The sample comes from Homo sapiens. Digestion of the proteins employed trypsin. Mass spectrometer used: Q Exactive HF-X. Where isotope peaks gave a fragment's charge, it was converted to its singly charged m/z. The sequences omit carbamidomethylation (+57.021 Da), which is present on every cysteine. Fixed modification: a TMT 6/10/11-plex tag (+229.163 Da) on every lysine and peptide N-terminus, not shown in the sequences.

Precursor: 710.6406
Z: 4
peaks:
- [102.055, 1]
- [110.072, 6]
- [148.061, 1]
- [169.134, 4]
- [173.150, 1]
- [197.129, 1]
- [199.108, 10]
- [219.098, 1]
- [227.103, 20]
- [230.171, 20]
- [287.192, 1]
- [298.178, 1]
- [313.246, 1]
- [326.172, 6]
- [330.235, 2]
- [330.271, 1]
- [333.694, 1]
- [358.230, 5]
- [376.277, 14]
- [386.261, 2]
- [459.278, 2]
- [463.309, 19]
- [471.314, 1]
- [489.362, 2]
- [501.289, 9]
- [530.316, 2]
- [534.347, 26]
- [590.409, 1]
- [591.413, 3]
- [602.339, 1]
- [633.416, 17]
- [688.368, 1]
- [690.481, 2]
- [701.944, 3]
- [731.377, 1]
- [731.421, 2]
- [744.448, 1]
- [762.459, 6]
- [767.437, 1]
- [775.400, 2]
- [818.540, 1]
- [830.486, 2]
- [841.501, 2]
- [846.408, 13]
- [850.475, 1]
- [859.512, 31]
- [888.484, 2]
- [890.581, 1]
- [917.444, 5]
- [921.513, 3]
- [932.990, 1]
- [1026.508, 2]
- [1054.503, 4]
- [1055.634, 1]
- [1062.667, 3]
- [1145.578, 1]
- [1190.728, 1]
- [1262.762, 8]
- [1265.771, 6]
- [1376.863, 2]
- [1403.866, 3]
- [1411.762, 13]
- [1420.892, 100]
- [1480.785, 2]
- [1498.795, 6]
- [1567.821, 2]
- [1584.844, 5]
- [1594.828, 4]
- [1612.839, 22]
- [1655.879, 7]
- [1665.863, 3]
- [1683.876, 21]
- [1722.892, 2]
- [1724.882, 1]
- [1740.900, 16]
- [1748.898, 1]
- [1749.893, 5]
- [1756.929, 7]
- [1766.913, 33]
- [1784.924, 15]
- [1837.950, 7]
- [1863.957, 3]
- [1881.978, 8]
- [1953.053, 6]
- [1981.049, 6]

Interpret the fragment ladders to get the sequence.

In neutral form, the 4+ precursor at m/z 710.6406 has a mass of 2838.533 Da.

We read the y series from the C-terminus, starting from water plus a proton (19.018):
y1 376.277: +357.259 = K(+229.16)
y2 463.309: +87.032 = S
y3 534.347: +71.038 = A
y4 633.416: +99.069 = V
y5 762.459: +129.043 = E
y6 859.512: +97.053 = P
y8 1055.634: +196.122 = a gap, perhaps P + V
The last y ion falls 1783.91 short of MH+, which corresponds to a stretch of undetermined residues

b series (read from the N-terminus; start 1.007, a proton):
b1 287.192: +286.185 = G with the terminal +229.16
b2 386.261: +99.069 = V
b3 501.289: +115.028 = D
b4 602.339: +101.050 = T
b5 731.377: +129.038 = E
b6 846.408: +115.031 = D
b7 917.444: +71.036 = A
b8 1054.503: +137.059 = H
b9 1411.762: +357.259 = K(+229.16)
b10 1498.795: +87.033 = S
b11 1612.839: +114.044 = N
b12 1683.876: +71.037 = A
b13 1784.924: +101.048 = T
b14 1881.978: +97.054 = P
b15 1981.049: +99.071 = V

The matched sequence, GVDTEDAHKSNATPVPEVASK, has a theoretical mass of 2838.533 Da.

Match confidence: high, 99%
Annotation: 376.277 is y1, 463.309 is y2, 534.347 is y3, 633.416 is y4, 762.459 is y5, 859.512 is y6, 1055.634 is y8, 287.192 is b1, 386.261 is b2, 501.289 is b3, 602.339 is b4, 731.377 is b5, 846.408 is b6, 917.444 is b7, 1054.503 is b8, 1411.762 is b9, 1498.795 is b10, 1612.839 is b11, 1683.876 is b12, 1784.924 is b13, 1881.978 is b14, 1981.049 is b15, 744.448 is y5-18, 841.501 is y6-18, 1480.785 is b10-18, 1594.828 is b11-18, 1665.863 is b12-18, 1766.913 is b13-18, 1863.957 is b14-18, 1026.508 is a8, 1584.844 is a11, 1655.879 is a12, 1756.929 is a13, 1953.053 is a15, 169.134 is internal PV-28, 197.129 is internal PV, 199.108 is internal TP, 227.103 is internal PE, 298.178 is internal TPV, 326.172 is internal VPE, 102.055 is imm E, 110.072 is imm H, 230.171 is cleaved tag